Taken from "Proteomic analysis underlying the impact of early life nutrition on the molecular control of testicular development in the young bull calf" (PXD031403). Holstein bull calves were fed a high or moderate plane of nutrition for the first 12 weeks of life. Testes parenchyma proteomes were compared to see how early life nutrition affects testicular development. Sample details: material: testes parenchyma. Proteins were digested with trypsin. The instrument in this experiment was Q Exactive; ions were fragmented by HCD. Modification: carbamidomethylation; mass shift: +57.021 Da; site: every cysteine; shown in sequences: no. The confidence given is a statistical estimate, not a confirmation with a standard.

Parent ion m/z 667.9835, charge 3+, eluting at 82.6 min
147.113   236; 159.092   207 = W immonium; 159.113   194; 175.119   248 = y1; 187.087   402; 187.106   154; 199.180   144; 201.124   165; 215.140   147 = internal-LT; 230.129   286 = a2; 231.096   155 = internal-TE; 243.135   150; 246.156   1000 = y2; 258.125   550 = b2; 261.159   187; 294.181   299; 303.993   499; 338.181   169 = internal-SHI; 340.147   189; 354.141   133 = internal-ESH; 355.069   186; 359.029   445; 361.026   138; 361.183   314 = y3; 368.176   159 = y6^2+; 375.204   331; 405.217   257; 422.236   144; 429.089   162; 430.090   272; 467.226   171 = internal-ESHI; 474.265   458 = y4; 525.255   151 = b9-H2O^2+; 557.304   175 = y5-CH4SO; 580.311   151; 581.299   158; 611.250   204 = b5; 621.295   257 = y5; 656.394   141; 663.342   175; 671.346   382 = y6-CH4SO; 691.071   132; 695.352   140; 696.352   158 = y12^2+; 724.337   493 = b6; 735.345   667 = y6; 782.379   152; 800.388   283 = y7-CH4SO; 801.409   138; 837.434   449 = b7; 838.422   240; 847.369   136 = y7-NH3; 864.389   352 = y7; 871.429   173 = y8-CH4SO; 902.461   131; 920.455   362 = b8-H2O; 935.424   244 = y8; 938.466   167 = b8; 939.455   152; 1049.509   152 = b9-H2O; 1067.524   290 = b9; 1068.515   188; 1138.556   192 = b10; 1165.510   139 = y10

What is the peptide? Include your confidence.
  AWESHILTEAENM(ox)LDAR, 0.99